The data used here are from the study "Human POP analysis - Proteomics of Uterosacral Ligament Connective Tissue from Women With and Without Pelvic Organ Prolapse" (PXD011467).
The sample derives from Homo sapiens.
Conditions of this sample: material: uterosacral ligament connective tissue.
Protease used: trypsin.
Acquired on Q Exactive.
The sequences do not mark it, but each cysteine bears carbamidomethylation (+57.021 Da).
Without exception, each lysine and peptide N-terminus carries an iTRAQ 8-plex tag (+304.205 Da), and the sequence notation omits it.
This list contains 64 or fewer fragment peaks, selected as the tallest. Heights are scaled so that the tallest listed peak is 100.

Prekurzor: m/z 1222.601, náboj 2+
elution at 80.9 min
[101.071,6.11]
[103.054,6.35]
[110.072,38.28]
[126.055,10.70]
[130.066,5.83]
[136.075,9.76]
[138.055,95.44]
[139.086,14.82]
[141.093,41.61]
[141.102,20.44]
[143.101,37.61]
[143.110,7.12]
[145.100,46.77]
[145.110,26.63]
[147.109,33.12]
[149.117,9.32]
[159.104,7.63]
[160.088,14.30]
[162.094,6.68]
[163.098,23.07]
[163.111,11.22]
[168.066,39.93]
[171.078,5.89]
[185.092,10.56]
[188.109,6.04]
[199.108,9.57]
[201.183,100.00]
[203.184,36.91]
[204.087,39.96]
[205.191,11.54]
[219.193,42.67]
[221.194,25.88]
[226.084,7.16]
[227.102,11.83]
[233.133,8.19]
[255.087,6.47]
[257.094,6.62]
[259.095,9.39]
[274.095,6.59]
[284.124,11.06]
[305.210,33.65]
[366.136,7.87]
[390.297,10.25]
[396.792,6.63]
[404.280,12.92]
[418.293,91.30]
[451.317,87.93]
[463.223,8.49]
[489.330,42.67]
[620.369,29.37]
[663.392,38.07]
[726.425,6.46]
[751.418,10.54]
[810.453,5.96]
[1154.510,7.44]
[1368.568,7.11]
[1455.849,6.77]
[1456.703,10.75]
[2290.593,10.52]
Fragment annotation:
y1 +K	451.317
y3 +PD	663.392
y4 +F	810.453
b1 +I	418.293
b2 +A	489.330
b3 +M	620.369
b4 +M	751.418
b7 +CNE	1154.510
a1	390.297
whole tag	305.210
Proposed sequence: IAMMCNEFFEGFPDK - confident, 99%
Elemental formula: C96[13C]14H166N24[15N]2O30S3 | Share of listed intensity explained: 27% | Source protein: Protein S100-A4 (S100A4, P26447) | Location: 82-96 | Protein's organism: Homo sapiens | Neutral mass: 2443.187 Da | Order taken from the database: C5-E7, F8-G11, P13-D14